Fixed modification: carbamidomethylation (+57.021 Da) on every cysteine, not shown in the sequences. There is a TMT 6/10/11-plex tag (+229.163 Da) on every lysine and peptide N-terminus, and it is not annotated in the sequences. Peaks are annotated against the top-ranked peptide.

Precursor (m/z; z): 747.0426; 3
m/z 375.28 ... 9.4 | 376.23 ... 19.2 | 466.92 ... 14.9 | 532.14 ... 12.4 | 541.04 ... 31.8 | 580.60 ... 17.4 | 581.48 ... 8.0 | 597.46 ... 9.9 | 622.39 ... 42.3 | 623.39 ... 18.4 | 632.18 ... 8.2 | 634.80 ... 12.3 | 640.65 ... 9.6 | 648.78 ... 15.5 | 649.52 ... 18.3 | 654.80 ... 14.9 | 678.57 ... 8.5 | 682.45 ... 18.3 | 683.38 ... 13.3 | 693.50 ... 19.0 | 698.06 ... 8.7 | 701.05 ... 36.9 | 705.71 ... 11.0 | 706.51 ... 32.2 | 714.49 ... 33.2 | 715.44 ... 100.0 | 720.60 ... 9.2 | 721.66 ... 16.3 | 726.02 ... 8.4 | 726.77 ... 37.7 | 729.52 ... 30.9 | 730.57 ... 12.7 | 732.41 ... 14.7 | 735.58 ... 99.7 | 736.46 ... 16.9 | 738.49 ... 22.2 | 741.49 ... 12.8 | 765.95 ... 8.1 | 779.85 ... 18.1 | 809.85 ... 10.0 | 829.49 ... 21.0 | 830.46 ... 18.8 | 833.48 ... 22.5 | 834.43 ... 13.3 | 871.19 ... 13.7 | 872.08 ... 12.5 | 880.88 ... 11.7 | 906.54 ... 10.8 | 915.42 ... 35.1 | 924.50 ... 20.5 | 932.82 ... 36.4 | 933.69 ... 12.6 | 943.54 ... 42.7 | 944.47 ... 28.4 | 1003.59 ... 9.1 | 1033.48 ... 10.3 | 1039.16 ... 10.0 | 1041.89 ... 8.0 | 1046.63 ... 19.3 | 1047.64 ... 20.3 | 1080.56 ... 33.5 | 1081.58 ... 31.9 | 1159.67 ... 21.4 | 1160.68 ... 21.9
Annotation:
y(5) 682.45
y(6) +F 829.49
y(7) +N 943.54
y(8) +H 1080.56
y(8)^2+ 541.04
y(9)^2+ +I 597.46
b(4) 622.39
b(6) +PN 833.48
b(8) +VN 1046.63
b(9) +I 1159.67
b(9)^2+ 580.60
y(2)-H2O 375.28
y(2)-NH3 376.23
b(4) M+1 623.39
b(6) M+1 834.43
y(7) M+1 944.47
Assignment: TAGYPNVNIHNFTTSW[Dioxidation]R [0.85]
PTMs: dioxidation on W16
Calculated mass: 2238.1021 Da
Error: +1.7 ppm
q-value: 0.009
Protein match: Spectrin beta chain, non-erythrocytic 1 (SPTBN1, Q01082)
Precursor neutral mass: 2238.106 Da
Residues whose order the peaks leave open: T1-Y4, P5-N6, V7-N8, T13-R17

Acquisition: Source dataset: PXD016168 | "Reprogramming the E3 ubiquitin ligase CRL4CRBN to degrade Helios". Biological source: Homo sapiens. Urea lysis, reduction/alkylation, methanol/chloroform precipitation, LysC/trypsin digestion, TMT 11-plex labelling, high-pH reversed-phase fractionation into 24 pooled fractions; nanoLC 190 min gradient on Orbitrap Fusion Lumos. Sample details: run type: fraction series; strain: Jurkat; material: cells; health: T-cell acute lymphoblastic leukemia cell line; time: 4 hours; tmt channels: vehicle (DMSO) x3, ALV1 1 µM, ALV2 1 µM; fraction: 13. Enzyme used for proteolysis: trypsin. Run on Orbitrap Fusion Lumos, fragmented with CID. Low-resolution MS/MS; allow 0.5 m/z on fragment masses.